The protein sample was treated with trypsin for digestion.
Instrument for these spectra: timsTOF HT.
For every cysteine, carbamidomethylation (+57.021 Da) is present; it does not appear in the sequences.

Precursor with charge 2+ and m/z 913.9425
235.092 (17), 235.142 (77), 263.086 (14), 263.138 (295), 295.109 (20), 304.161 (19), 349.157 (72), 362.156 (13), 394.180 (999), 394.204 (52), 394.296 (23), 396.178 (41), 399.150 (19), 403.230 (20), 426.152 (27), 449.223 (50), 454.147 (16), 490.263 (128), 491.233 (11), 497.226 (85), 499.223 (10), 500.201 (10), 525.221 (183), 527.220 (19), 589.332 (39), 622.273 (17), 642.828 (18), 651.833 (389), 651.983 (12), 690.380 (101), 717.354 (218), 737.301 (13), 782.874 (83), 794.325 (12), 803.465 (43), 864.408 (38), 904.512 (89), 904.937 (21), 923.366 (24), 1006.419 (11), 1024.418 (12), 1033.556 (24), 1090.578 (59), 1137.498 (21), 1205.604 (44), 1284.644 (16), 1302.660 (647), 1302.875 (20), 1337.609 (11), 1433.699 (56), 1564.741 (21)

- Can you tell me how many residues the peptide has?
  It has 16 residues.

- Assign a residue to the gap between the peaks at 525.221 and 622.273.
  That is a gap of 97.052, so it matches proline (P) (residue mass 97.053).

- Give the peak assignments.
  304.161 -> y(2) | 403.230 -> y(3) | 490.263 -> y(4) | 589.332 -> y(5) | 690.380 -> y(6) | 803.465 -> y(7) | 904.512 -> y(8) | 1033.556 -> y(9) | 1090.578 -> y(10) | 1205.604 -> y(11) | 1302.660 -> y(12) | 651.833 -> y(12)^2 | 1433.699 -> y(13) | 717.354 -> y(13)^2 | 1564.741 -> y(14) | 782.874 -> y(14)^2 | 864.408 -> y(15)^2 | 263.138 -> b(2) | 394.180 -> b(3) | 525.221 -> b(4) | 622.273 -> b(5) | 737.301 -> b(6) | 794.325 -> b(7) | 923.366 -> b(8) | 1024.418 -> b(9) | 1137.498 -> b(10) | 1337.609 -> b(12) | 1284.644 -> y(12)-18 | 642.828 -> y(12)-18^2 | 235.142 -> a(2) | 497.226 -> a(4) | 904.937 -> precursor-18^2 | 295.109 -> int YM | 399.150 -> int PDGE | 426.152 -> int YMM | 500.201 -> int PDGET

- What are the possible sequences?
  VYMMPDGETITVSVER
Estimated probability: 99%

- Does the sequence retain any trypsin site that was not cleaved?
  No missed cleavages.

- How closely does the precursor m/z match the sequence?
  Compared with the calculated m/z (913.9368), the error amounts to +6.3 ppm.